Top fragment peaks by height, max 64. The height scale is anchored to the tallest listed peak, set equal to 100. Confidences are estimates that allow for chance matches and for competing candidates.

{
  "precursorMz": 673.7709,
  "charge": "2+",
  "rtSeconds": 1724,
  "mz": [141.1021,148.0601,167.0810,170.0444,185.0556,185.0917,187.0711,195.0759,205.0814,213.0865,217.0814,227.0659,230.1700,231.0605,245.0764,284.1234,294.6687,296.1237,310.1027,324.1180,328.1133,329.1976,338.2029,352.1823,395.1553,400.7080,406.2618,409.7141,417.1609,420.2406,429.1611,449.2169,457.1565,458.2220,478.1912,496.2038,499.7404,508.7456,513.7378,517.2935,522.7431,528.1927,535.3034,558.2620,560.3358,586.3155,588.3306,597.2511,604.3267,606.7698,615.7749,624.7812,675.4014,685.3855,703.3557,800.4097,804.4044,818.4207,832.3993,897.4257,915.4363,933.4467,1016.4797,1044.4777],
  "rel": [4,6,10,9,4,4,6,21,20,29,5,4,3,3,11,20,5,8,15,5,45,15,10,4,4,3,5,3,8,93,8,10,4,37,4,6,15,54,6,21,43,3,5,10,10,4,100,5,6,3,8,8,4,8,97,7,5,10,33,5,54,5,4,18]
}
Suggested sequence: [TMTpro]-DPADET[Phospho]EAD, 0.99
Chemical formula: C45[13C]7H81N10[15N]2O27P | Calculated mass: 1345.5247 Da | Error: +1.9 ppm | Intensity explained: 51% | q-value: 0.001 | From protein: Stathmin (STMN1, P16949) | Protein positions: 141-149 | Protein's organism: Homo sapiens | Order taken from the database: T6-E7, A8-D9
Fragment ions:
* 205.0814 = y2 +AD
* 420.2406 = b1 +[TMTpro]-D
* 517.2935 = b2 +P
* 588.3306 = b3 +A
* 703.3557 = b4 +D
* 832.3993 = b5 +E
* 187.0711 = y2-H2O
* 417.1609 = y4-H3PO4
* 915.4363 = b6-H3PO4
* 1044.4777 = b7-H3PO4
* 560.3358 = a3
* 804.4044 = a5
* 624.7812 = precursor-H3PO4^2
* 217.0814 = internal-DE-CO
* 227.0659 = internal-DE-H2O
* 245.0764 = internal-DE
* 284.1234 = internal-PAD

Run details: Source organism: Homo sapiens. The study builds a human iPSC-derived sensory neuron model of paclitaxel-induced axon degeneration and screens kinase inhibitors for neuroprotection, identifying STE20 kinases (MAP4K4, MINK1, TNIK) as targets. This dataset holds the 24 high-pH reversed-phase fractions of one TMTpro 18plex phosphoproteome multiplex, in which the compared conditions are mixed within each run. The sample: run type: fraction series; extract: Fe-NTA phosphopeptide enrichment; fraction: 5. Digestion of the proteins employed trypsin. Acquired on Orbitrap Ascend with HCD.